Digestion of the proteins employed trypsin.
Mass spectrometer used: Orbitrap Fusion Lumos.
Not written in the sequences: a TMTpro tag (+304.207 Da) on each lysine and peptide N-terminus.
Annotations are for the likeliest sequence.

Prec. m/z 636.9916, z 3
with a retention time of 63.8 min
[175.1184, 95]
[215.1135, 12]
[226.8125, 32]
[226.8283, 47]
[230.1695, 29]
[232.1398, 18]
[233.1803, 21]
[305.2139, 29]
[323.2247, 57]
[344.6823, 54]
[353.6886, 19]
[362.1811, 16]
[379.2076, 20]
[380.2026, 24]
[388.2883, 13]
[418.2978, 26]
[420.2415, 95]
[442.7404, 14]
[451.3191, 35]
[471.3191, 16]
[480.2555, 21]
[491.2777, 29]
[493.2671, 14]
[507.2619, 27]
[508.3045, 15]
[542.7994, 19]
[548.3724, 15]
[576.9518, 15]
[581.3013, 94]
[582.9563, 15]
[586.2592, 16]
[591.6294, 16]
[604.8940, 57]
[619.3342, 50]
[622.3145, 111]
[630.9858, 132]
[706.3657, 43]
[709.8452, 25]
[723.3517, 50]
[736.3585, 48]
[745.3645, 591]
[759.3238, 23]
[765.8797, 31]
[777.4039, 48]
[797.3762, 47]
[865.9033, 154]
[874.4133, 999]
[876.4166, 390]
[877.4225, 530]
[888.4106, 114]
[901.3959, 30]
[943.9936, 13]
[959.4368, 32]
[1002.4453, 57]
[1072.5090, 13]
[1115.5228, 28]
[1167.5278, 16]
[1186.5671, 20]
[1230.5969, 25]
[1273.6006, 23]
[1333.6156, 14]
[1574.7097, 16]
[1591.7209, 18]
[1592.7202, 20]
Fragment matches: 175.1184 -> y1, 232.1398 -> y2, 379.2076 -> y3, 480.2555 -> y4, 581.3013 -> y5, 709.8452 -> y13++, 745.3645 -> y14++, 420.2415 -> b1, 491.2777 -> b2, 619.3342 -> b3, 706.3657 -> b4, 777.4039 -> b5, 215.1135 -> y2-NH3, 362.1811 -> y3-NH3, 901.3959 -> y8-NH3, 1002.4453 -> y9-NH3, 1115.5228 -> y10-NH3, 1186.5671 -> y11-NH3, 1273.6006 -> y12-NH3, 736.3585 -> y14-H2O++, 630.9858 -> p-H2O+++, 305.2139 -> whole tag
Peptide matches:
- DAQSALTVSETTFGR and a sodium ion in place of a proton (+21.982 Da), position not fixed by the fragments, probable, 90%